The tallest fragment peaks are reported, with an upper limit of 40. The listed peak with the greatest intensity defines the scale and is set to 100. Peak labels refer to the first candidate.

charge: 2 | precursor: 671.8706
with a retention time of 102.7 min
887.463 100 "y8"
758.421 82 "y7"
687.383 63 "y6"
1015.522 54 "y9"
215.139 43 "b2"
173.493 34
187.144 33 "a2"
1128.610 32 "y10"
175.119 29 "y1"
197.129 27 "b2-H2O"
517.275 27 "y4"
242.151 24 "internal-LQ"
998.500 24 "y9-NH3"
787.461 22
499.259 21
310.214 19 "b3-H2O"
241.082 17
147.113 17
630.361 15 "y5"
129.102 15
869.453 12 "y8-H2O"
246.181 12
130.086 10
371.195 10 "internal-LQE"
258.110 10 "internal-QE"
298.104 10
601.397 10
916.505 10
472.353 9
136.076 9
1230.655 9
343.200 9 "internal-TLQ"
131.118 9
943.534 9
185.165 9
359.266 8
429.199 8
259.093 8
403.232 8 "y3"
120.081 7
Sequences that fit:
- ITLQEAGINLDR [almost certain, 99%]
Elemental formula: C57H99N17O20 | Theoretical neutral mass: 1341.7252 Da | Mass error: +1.1 ppm | Matched intensity: 70% | Cleavages seen: 9 of 11 | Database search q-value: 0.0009 | Observed mass: 1341.727 Da | Residues the ladder does not order: I1-T2, L10-D11

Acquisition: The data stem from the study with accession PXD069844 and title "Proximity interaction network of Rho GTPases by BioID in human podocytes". Sample origin: Homo sapiens. Digestion: trypsin. Mass spectrometer used: Orbitrap Fusion.